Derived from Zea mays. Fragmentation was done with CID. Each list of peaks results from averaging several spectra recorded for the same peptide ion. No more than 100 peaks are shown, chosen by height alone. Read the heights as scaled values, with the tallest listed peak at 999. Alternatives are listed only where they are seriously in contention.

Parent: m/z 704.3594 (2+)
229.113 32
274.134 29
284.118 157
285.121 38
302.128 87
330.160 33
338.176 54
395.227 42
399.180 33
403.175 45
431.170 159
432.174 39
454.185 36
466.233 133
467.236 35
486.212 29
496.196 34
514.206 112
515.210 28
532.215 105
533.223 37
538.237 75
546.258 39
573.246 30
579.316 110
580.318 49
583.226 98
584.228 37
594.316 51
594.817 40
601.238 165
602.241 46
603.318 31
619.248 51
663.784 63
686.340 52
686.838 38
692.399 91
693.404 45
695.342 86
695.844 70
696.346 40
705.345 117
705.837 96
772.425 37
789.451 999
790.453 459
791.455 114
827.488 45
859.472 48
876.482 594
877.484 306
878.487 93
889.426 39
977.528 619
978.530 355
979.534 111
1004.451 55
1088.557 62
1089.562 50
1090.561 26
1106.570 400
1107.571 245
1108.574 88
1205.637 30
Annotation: 229.113 [internal-VE], 274.134 [a3], 284.118 [b3-H2O], 285.121 [b3-H2O+i], 302.128 [b3], 330.160 [internal-VET], 338.176 [y2], 395.227 [y6^2], 403.175 [a4], 431.170 [b4], 432.174 [b4+i], 466.233 [y3], 467.236 [y3+i], 514.206 [b5-H2O], 515.210 [b5-H2O+i], 532.215 [b5], 533.223 [b5+i], 579.316 [y4], 580.318 [y4+i], 594.316 [y10-H2O^2], 594.817 [y10-H2O^2+i], 601.238 [b6-H2O], 602.241 [b6-H2O+i], 603.318 [y10^2], 619.248 [b6], 692.399 [y5], 693.404 [y5+i], 695.342 [parent-H2O^2], 695.844 [parent-H2O^2+i], 696.346 [parent-H2O^2+2i], 772.425 [y6-NH3], 789.451 [y6], 790.453 [y6+i], 791.455 [y6+2i], 876.482 [y7], 877.484 [y7+i], 878.487 [y7+2i], 977.528 [y8], 978.530 [y8+i], 979.534 [y8+2i], 1088.557 [y9-H2O], 1089.562 [y9-H2O+i], 1090.561 [y9-H2O+2i], 1106.570 [y9], 1107.571 [y9+i], 1108.574 [y9+2i], 1205.637 [y10]
Putative IDs: {"DSVETSPLLQYR": "99%"}
Chemical formula: C61H98N16O22
Share of listed intensity explained: 87%
Order not shown by the fragments: D1-S2, Y11-R12